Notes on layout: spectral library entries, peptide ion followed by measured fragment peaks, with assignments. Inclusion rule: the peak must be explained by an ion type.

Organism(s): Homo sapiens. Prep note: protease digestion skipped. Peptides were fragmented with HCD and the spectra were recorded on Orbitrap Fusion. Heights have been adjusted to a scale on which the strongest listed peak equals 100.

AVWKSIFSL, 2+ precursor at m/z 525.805
84.081|11%[Imm-K-NH3] 86.096|100%[Imm-L/I] 120.081|26%[Imm-F] 132.102|35%[y1+] 143.118|81%[a2+] 159.092|29%[Imm-W] 171.113|52%[b2+] 201.124|14%[y2-H2O+]
207.113|3%[internal FS-CO] 219.134|39%[y2+] 235.108|6%[internal FS] 315.182|8%[internal WK] 348.192|5%[y3-H2O+] 357.192|4%[b3+] 366.202|9%[y3+] 402.214|4%[internal WKS]
440.751|20%[y7++] 460.256|10%[b8++] 476.287|3%[internal KSIF] 516.798|17%[precursor-H2O++] 554.309|4%[b5-H2O+] 572.320|4%[b5+] 667.393|7%[b6-H2O+] 685.402|11%[b6+]
694.413|12%[y6+] 832.471|28%[b7+] 862.482|6%[y7-H2O+] 880.493|76%[y7+] 901.493|6%[b8-H2O+] 919.503|18%[b8+]
Match confidence: 99%

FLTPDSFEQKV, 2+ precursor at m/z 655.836
101.071|8%[Imm-Q] 118.086|12%[y1+] 120.081|78%[Imm-F] 213.088|16%[internal PD] 215.139|6%[internal LT] 233.165|77%[a2+] 235.108|6%[internal SF] 246.182|10%[y2+]
258.109|7%[internal EQ] 261.160|55%[b2+] 300.120|14%[internal PDS] 362.208|38%[b3+] 374.239|6%[y3+] 475.237|15%[y8++] 516.755|7%[y9-H2O++] 525.760|22%[y9++]
576.230|6%[internal PDSFE] 646.833|55%[precursor-H2O++] 704.292|7%[internal PDSFEQ] 737.384|15%[y6+] 852.409|14%[y7+] 949.465|100%[y8+] 1050.513|48%[y9+]
Match confidence: 99%

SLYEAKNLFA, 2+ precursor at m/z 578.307
84.081|21%[Imm-K-NH3] 86.096|51%[Imm-L/I] 102.055|6%[Imm-E] 120.081|91%[Imm-F] 136.076|60%[Imm-Y] 173.129|100%[a2+] 200.140|14%[internal AK] 201.124|36%[b2+]
228.135|5%[internal NL] 237.124|32%[y2+] 265.119|11%[internal YE-CO] 293.114|17%[internal YE] 364.151|7%[internal YEA] 364.187|12%[b3+] 460.248|19%[b8++] 478.248|28%[y8++]
493.231|8%[b4+] 533.783|41%[b9++] 564.268|10%[b5+] 592.346|10%[y5+] 663.383|20%[y6+] 792.425|23%[y7+] 806.404|22%[b7+] 919.488|78%[b8+]
955.488|42%[y8+] 1066.553|6%[b9+]
Match confidence: 99%

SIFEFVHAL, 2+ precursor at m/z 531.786
86.096|27%[Imm-L/I] 102.055|1%[Imm-E] 110.071|23%[Imm-H] 120.081|35%[Imm-F] 132.102|3%[y1+] 173.129|100%[a2+] 181.109|3%[internal HA-CO] 201.124|35%[b2+]
203.139|2%[y2+] 209.104|11%[internal HA] 237.135|4%[internal VH] 249.124|10%[internal FE-CO] 277.119|17%[internal FE] 308.172|2%[internal VHA] 322.188|1%[y3-H2O+] 340.198|21%[y3+]
348.192|5%[b3+] 384.203|5%[internal FVH] 424.187|6%[internal FEF] 431.727|19%[y7++] 439.267|5%[y4+] 455.241|2%[internal FVHA] 477.235|3%[b4+] 513.246|2%[internal EFVH]
522.780|1%[precursor-H2O++] 586.336|12%[y5+] 624.302|2%[b5+] 697.366|2%[y6-H2O+] 715.377|13%[y6+] 844.434|1%[y7-H2O+] 862.445|62%[y7+]
Match confidence: 99%

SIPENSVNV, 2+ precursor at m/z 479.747
84.044|7%[Imm-E-H2O] 86.096|26%[Imm-L/I] 87.055|16%[Imm-N] 102.055|8%[Imm-E] 118.086|25%[y1+] 173.128|100%[a2+] 199.108|13%[internal PE-CO] 201.123|34%[b2+]
202.082|3%[internal NS] 214.119|6%[y2-H2O+] 215.103|16%[y2-NH3+] 227.103|26%[internal PE] 232.129|40%[y2+] 301.152|3%[internal NSV] 341.146|32%[internal PEN] 428.178|22%[internal PENS]
471.232|3%[precursor-NH3++] 527.246|14%[internal PENSV] 628.293|4%[b6+] 641.289|20%[internal PENSVN] 709.351|10%[b7-H2O+] 727.361|8%[b7+] 740.360|5%[y7-H2O+] 741.342|8%[y7-NH3+]
758.367|58%[y7+] 823.394|3%[b8-H2O+] 841.404|10%[b8+]
Match confidence: 99%